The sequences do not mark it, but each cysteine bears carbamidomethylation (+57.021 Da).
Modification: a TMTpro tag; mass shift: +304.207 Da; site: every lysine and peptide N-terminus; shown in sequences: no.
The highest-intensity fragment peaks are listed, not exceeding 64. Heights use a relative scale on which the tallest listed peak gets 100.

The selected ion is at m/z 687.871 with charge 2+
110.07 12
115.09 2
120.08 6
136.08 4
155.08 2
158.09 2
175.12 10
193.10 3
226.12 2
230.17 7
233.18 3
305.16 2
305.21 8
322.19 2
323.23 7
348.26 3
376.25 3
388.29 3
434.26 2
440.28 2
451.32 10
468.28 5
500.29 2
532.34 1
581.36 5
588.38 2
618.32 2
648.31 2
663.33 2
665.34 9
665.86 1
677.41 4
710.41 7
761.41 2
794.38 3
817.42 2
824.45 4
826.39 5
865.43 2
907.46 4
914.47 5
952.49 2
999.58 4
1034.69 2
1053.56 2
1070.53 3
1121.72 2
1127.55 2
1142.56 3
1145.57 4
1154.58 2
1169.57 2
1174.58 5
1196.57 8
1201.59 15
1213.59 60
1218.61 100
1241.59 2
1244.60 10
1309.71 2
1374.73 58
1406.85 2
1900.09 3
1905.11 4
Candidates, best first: {"YLENQTFR": "confident, 99%"}
Modified residues: only the fixed ones
Elemental formula: C56[13C]7H96N14[15N]2O18
Cleavages seen: 6 of 7
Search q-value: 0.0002
Order not shown by the fragments: Q5-T6
Explained peaks:
120.08	imm(F)
136.08	imm(Y)
158.09	y1-NH3
175.12	y1
305.16	y2-NH3
305.21	whole tag
322.19	y2
440.28	a1
468.28	b1
581.36	b2
648.31	y5-NH3
665.34	y5
710.41	b3
794.38	y6
824.45	b4
907.46	y7
1053.56	b6
1374.73	parent

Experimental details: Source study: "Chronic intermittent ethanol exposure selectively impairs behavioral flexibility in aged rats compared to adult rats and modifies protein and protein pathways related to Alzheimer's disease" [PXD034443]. Sample from Rattus norvegicus. Experimental condition: material: hippocampus; time: young adult (8 weeks old at start); tmt mix: ethanol gavage and water gavage rats; fraction: 1. The peptides result from digestion with trypsin. Mass spectrometer: Q Exactive HF.